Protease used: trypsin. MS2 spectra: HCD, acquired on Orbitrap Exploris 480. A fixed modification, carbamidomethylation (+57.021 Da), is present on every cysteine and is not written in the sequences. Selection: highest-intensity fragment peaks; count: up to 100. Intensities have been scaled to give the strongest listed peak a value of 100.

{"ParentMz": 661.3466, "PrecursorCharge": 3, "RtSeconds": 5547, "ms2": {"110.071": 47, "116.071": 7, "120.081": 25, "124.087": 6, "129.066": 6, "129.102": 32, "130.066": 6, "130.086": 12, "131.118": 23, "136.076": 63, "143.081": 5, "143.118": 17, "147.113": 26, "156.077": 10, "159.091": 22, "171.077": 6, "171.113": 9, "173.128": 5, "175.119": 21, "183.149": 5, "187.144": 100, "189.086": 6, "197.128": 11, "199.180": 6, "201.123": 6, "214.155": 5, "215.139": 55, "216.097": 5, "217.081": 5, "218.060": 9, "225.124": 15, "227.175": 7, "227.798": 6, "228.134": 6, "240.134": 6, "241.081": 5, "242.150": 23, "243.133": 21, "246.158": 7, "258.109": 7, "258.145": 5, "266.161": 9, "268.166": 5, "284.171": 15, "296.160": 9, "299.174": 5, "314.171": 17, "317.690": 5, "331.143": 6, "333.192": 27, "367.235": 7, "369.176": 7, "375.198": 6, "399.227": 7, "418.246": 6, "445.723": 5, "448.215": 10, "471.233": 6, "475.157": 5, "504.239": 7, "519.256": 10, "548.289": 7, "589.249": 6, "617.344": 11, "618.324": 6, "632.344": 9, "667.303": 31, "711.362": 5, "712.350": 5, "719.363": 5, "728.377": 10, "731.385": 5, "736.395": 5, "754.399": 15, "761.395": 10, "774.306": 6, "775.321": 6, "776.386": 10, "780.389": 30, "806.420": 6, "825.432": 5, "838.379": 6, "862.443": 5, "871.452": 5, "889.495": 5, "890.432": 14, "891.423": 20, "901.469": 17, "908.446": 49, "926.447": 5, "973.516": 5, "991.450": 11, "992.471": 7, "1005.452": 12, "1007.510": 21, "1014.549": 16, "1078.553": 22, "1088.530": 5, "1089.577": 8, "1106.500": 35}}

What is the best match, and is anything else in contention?
IQEGVGNGNVLFHSFVHK
Probability: 0.99

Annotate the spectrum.
110.071 = imm. H, 120.081 = imm. F, 129.102 = y(1)-H2O, 130.086 = y(1)-NH3, 147.113 = y(1), 214.155 = a(2), 225.124 = b(2)-NH3, 242.150 = b(2), 266.161 = y(2)-H2O, 284.171 = y(2), 617.344 = y(5), 728.377 = y(13)++, 736.395 = y(6)-H2O, 754.399 = y(6), 806.420 = y(15)++, 901.469 = y(7), 1014.549 = y(8)
Further peaks fit a co-eluting peptide: ELAVQIYEEAR/2 at m/z 660.84, with 175.119 = y(1), 243.133 = b(2), 246.158 = y(2), 314.171 = b(3), 375.198 = y(3), 504.239 = y(4), 667.303 = y(5), 780.389 = y(6), 908.446 = y(7), 1007.510 = y(8), 1078.553 = y(9)